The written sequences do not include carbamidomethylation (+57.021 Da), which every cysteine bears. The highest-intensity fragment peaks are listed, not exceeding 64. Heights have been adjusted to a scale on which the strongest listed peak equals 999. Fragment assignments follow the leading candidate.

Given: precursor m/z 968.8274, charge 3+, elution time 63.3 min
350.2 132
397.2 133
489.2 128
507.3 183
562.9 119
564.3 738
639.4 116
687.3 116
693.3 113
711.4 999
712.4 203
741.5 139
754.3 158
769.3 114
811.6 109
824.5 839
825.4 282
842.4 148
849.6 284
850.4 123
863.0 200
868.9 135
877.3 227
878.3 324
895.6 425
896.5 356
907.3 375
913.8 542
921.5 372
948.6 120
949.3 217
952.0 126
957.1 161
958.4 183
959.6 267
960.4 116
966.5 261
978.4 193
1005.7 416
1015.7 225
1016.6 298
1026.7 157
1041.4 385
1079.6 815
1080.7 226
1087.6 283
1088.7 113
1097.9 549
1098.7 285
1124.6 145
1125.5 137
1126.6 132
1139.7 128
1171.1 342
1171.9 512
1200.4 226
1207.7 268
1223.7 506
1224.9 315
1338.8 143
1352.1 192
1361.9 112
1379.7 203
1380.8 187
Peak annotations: 507.3 [y_5], 564.3 [y_6 +G], 711.4 [y_7 +F], 824.5 [y_8 +L], 895.6 [y_9 +A], 966.5 [y_10 +A], 1079.6 [y_11 +I], 1207.7 [y_13 +GA], 1379.7 [y_15 +GD], 639.4 [b_6], 1124.6 [b_10], 562.9 [b_10 2+], 1223.7 [b_11 +V], 849.6 [b_16 2+], 878.3 [b_17 2+ +G], 913.8 [b_18 2+ +A], 1005.7 [b_20 2+ +IA], 1041.4 [b_21 2+ +A], 1097.9 [b_22 2+ +L], 1171.1 [b_23 2+ +F], 693.3 [y_7-H2O], 948.6 [y_10-H2O], 868.9 [b_17-H2O 2+], 754.3 [b_7 or y_16 2+], 712.4 [y_7 iso1], 825.4 [y_8 iso1], 1080.7 [y_11 iso1], 1380.8 [y_15 iso1]
Candidates:
1) MGTLHVDKELVSSQGDGAIAALFGSASSR, probability 0.99
PTMs: none
Matched intensity: 58%
Bonds covered: 13 of 28
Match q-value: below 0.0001
Observed mass: 2903.460 Da

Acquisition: The sample material stems from Cutibacterium granulosum DSM 20700. Peptides were generated by digestion with trypsin. The instrument was Orbitrap Fusion Lumos, and the fragmentation method was CID. Fragments were measured at unit resolution, so match them within 0.5 m/z.